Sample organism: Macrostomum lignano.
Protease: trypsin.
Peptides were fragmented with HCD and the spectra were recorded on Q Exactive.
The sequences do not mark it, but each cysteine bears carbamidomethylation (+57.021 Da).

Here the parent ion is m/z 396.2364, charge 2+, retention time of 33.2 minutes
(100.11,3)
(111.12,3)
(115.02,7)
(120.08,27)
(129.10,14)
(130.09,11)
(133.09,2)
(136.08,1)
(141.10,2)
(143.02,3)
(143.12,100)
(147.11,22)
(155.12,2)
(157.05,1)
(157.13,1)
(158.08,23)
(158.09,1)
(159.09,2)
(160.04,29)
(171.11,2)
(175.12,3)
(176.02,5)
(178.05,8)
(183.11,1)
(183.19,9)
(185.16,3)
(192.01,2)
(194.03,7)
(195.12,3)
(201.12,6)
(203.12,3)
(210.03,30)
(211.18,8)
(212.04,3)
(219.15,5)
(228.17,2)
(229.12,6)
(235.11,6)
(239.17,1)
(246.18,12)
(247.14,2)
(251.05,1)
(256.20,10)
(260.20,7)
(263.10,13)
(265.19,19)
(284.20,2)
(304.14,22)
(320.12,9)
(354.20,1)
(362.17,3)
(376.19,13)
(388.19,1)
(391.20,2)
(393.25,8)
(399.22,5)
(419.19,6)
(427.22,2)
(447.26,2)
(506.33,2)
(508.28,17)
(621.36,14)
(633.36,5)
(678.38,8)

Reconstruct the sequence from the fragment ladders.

At charge 2+, a precursor m/z of 396.2364 gives a neutral mass of 790.458 Da.

Series: y; read from: C-terminus; start: water plus a proton (19.018):
y1 147.11: +128.09 = K
y2 260.20: +113.09 = L/I
y4 506.33: +246.13 = maybe F + V; order not shown
y5 621.36: +115.03 = D
y6 678.38: +57.02 = G
Taking the last y ion from MH+ leaves 113.09 = L/I

So far the sequence reads LGD[gap 246.13]LK, with masses in place of the unread parts. L stands for leucine or isoleucine, which have the same mass.

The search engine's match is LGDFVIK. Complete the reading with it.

FV weighs 246.137, for the gap of 246.13.
Total: 790.459 Da calculated, 790.458 Da from the precursor.

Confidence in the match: highly likely, 95%
Explained peaks: 120.08 imm F, 129.10 y(1)-H2O, 130.09 y(1)-NH3, 143.12 a(2), 147.11 y(1), 171.11 b(2), 260.20 y(2), 320.12 internal-GDF, 362.17 internal-DFV, 419.19 internal-GDFV, 506.33 y(4), 621.36 y(5), 678.38 y(6)